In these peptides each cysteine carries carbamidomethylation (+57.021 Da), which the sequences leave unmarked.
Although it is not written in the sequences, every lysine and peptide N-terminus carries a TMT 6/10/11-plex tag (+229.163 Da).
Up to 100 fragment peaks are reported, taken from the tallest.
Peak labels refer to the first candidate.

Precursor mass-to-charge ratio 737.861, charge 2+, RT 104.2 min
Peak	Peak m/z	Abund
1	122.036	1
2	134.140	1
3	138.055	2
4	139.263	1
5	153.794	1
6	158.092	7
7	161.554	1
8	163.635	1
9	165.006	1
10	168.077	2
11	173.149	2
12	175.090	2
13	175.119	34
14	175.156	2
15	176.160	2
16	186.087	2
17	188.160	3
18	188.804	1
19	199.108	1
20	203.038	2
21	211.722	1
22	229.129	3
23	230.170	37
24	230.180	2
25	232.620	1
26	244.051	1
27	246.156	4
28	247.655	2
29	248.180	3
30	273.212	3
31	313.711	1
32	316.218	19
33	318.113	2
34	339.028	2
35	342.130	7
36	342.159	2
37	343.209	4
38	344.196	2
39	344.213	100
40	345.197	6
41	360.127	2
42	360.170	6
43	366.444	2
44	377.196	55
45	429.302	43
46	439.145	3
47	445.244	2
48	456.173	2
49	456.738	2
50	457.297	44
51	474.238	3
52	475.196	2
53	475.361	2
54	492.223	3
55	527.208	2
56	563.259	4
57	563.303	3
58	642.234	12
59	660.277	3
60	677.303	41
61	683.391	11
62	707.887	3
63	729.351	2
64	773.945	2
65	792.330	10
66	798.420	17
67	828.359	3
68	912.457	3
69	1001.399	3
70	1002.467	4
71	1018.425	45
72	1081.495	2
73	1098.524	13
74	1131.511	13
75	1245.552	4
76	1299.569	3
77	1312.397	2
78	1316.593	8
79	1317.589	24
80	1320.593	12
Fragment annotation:
y1-NH3 158.092
y1 175.119
internal NA 186.087
y2-NH3 229.129
intact tag 230.170
y2 246.156
a1 316.218
internal ADM 318.113
internal PED 342.130
b1 344.213
y3-NH3 360.170
y3 377.196
a2 429.302
internal PEDN 456.173
b2 457.297
y4-NH3 475.196
y4 492.223
internal PEDNA 527.208
y5 563.259
internal PEDNAD 642.234
y6-NH3 660.277
y6 677.303
b4 683.391
precursor-NH3++ 729.351
y7 792.330
b5 798.420
b6 912.457
y9-NH3 1001.399
y9 1018.425
b8-NH3 1081.495
b8 1098.524
y10 1131.511
Assignment: NIPEDNADMAR
Reliability: 0.99
Runners-up: nothing close
Molecular formula: C57[13C]4H100N17[15N]O22S
Theoretical neutral mass: 1473.7085 Da
Intensity explained: 80%
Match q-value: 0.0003
From protein: Bifunctional purine biosynthesis protein ATIC (ATIC, P31939)
Residues: 80-90
Measured neutral mass: 1473.707 Da
Order taken from the database: P3-E4

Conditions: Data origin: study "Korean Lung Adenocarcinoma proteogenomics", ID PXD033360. The specimen is from Homo sapiens. The sample: material: lung tissue; clinical group: never-smoker lung adenocarcinoma without EGFR or ALK alteration; extract: tryptic peptides, high-pH reversed-phase fraction, global proteome; fraction: 8. Proteins were subjected to digestion with trypsin. Instrument = Q Exactive; fragmentation = HCD.